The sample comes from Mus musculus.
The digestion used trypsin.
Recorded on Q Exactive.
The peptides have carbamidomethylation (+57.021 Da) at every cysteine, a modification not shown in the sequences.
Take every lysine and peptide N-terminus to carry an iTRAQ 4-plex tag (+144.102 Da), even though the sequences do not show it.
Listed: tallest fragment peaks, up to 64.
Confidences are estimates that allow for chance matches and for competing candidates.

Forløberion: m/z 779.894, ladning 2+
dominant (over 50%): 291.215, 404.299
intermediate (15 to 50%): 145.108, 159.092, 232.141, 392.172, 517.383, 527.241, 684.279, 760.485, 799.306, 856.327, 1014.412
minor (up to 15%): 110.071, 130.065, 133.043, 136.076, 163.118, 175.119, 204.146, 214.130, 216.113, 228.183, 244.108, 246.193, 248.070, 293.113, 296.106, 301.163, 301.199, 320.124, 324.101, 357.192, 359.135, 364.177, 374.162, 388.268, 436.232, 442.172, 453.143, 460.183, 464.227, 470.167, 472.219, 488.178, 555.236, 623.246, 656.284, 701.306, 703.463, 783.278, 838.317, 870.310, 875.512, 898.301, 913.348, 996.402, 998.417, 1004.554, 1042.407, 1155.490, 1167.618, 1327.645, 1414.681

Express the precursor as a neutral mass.
Evaluating 2 × (m/z − 1.00728) gives 1557.773 Da.

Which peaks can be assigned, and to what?
ion	m/z
y1 +K	291.215
y2 +I	404.299
y3 +L	517.383
y4 +W	703.463
y5 +G	760.485
y6 +D	875.512
y7 +E	1004.554
y8 +Y	1167.618
y9 +C	1327.645
b1 +S	232.141
b2 +C	392.172
b3 +Y	555.236
b4 +E	684.279
b5 +D	799.306
b6 +G	856.327
b7 +W	1042.407
b8 +L	1155.490
b2-H2O	374.162
b6-H2O	838.317
a1	204.146
a2	364.177
a3	527.241
a4	656.284
a7	1014.412
int. GW-CO	216.113
int. GW	244.108
int. YE	293.113
int. CY-CO	296.106
int. CY	324.101
int. GWL	357.192
int. DGW	359.135
int. CYE	453.143
int. DGWL	472.219
int. EDGW	488.178
imm C(cam)	133.043
imm Y	136.076
imm W	159.092
cleaved tag	145.108

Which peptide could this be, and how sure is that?
SCYEDGWLIK
Assignment confidence: 99%

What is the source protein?
Glycine cleavage system H protein, mitochondrial (Gcsh, Q91WK5), residues 134 to 143.